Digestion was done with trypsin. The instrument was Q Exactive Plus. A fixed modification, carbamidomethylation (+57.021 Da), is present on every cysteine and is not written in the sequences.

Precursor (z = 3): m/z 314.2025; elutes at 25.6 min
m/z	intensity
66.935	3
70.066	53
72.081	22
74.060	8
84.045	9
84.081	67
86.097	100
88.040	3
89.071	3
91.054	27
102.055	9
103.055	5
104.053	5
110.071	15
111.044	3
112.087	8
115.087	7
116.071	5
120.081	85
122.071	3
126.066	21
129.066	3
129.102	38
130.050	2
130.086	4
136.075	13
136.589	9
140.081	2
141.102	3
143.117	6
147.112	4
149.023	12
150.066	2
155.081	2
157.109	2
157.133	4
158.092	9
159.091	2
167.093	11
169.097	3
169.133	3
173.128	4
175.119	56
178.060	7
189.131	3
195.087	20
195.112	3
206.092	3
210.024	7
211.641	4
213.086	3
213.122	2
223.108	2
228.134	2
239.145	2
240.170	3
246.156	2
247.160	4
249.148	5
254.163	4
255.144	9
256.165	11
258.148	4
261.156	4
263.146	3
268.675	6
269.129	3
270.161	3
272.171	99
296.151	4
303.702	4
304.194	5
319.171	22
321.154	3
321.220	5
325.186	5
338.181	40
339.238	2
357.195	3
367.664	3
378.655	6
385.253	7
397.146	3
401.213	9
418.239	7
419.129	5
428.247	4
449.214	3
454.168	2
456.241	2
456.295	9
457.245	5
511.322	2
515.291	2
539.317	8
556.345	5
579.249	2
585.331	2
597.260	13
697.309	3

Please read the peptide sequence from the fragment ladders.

A neutral mass of 939.586 Da follows from the precursor at m/z 314.2025 with charge 3+.

Here is the y series, read from the C-terminus and starting from water plus a proton (19.018):
y1 175.119: +156.101 = R
y2 272.171: +97.052 = P
y3 385.253: +113.082 = L/I
y4 456.295: +71.042 = A
y5 585.331: +129.036 = E
Between the last y ion and the whole peptide (MH+): 355.26 = an unread stretch

These steps get as far as {355.26}EALPR, leaving the gaps open. L stands for leucine or isoleucine, which have the same mass.

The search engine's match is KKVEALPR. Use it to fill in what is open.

KKV weighs 355.258, for the gap of 355.26.
Calculated mass 939.587 Da; observed 939.586 Da.

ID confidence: confident, 99%
Peak identities: 175.12 = y1 | 272.17 = y2 | 136.59 = y2(2+) | 385.25 = y3 | 456.30 = y4 | 585.33 = y5 | 129.10 = b2(2+) | 556.35 = b5 | 157.11 = y1-18 | 158.09 = y1-17 | 254.16 = y2-18 | 255.14 = y2-17 | 240.17 = b2-17 | 339.24 = b3-17 | 539.32 = b5-17 | 270.16 = b5-17(2+) | 428.25 = internal-KVEA | 70.07 = P immonium | 72.08 = V immonium | 84.05 = E-18 immonium | 84.08 = K-17 immonium | 86.10 = L/I immonium | 102.06 = E immonium | 112.09 = R-17 immonium